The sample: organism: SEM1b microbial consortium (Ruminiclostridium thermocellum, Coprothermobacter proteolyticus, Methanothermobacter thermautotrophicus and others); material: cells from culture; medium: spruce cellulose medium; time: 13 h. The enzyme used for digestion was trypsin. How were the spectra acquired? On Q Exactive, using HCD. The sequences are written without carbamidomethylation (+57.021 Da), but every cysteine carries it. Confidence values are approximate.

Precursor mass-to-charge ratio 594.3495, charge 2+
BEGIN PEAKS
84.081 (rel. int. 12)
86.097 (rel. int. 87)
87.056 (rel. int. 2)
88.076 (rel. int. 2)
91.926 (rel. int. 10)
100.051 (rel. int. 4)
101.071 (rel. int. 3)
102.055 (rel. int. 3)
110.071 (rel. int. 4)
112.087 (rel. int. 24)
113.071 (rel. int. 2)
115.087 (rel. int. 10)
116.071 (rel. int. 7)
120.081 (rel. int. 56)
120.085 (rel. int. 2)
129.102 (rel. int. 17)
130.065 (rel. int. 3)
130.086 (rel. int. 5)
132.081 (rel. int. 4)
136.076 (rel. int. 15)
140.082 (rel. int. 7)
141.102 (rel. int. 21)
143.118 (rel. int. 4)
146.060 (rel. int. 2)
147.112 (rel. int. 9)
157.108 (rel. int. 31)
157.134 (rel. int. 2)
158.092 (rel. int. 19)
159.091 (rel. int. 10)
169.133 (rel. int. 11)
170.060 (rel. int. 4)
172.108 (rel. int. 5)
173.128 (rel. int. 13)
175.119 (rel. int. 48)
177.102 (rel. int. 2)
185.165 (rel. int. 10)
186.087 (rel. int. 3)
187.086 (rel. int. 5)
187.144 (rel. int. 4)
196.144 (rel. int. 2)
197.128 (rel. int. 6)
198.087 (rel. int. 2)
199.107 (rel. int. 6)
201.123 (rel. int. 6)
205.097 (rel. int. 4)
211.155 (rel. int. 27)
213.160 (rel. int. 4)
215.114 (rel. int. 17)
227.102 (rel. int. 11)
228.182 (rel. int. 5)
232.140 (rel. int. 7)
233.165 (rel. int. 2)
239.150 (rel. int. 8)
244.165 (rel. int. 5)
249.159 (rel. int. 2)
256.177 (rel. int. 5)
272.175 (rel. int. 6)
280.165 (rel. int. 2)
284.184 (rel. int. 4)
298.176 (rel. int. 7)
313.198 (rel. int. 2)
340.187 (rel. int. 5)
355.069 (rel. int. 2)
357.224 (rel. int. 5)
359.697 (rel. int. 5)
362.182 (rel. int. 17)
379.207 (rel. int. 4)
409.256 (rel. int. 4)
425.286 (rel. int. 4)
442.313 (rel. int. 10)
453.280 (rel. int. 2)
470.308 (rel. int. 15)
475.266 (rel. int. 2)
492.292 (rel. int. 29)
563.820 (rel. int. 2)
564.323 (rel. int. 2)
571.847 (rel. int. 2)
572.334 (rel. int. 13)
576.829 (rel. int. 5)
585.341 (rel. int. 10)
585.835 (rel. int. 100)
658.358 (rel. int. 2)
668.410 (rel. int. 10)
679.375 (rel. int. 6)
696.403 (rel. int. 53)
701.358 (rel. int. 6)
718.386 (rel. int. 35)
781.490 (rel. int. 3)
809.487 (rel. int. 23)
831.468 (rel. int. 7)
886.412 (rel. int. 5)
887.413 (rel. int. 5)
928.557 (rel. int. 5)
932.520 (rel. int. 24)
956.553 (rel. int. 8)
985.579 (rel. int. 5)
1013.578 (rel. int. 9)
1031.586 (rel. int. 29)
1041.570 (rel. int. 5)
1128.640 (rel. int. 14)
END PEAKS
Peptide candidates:
- RVTIPEIFGR (confident)
PTMs: none; Precursor error: +1.9 ppm; Share of listed intensity explained: 70%; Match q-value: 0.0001; From protein: Cell division protein FtsZ (ftsZ, B5Y8D3); Organism: Coprothermobacter proteolyticus; Precursor neutral mass: 1186.684 Da
Peak annotations:
585.835 → precursor-NH3++
86.097 → L/I immonium
120.081 → F immonium
696.403 → b6
175.119 → y1
718.386 → y6
157.108 → y1-H2O
1031.586 → y9
492.292 → y4
112.087 → R-NH3 immonium
932.520 → y8
809.487 → b7
158.092 → y1-NH3
362.182 → y3-NH3
215.114 → y2-NH3
470.308 → b4
173.128 → int VT-CO
227.102 → int PE
585.341 → precursor-H2O++
442.313 → a4
668.410 → a6
1013.578 → b9
239.150 → b2-NH3
956.553 → b8
831.468 → y7
232.140 → y2
701.358 → y6-NH3
679.375 → b6-NH3
199.107 → int PE-CO
201.123 → int VT
357.224 → b3
359.697 → y6++
340.187 → int IPE
228.182 → a2
256.177 → b2
928.557 → a8
985.579 → a9
205.097 → int FG
379.207 → y3
284.184 → b5++
781.490 → a7
102.055 → E immonium
177.102 → int FG-CO
475.266 → y4-NH3
453.280 → b4-NH3